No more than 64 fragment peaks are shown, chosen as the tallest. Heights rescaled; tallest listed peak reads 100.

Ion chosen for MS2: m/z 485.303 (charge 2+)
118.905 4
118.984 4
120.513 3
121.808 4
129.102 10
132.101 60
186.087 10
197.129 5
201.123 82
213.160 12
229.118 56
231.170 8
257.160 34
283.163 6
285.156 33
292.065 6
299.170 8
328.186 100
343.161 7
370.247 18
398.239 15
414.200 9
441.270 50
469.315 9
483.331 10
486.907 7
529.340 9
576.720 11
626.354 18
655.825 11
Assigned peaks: 132.101: y1, 231.170: y2, 529.340: y6, 229.118: b2, 328.186: b3, 441.270: b4, 213.160: y2-H2O, 201.123: a2, 186.087: internal GAG, 285.156: internal GAGV, 299.170: internal IGAG
Putative peptide: DIVLIGAGVL, almost certain, 99%
Elemental formula: C45H80N10O13 | Theoretical neutral mass: 968.5906 Da | Matched intensity: 69% | Bonds covered: 5 of 9 | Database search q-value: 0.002 | Protein's organism: Staphylococcus aureus | Observed mass: 968.591 Da | Termini: one end was not made by the enzyme

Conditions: Species sampled: Staphylococcus aureus. Enzymatic digestion was performed using trypsin. MS/MS acquired on Orbitrap Fusion Lumos.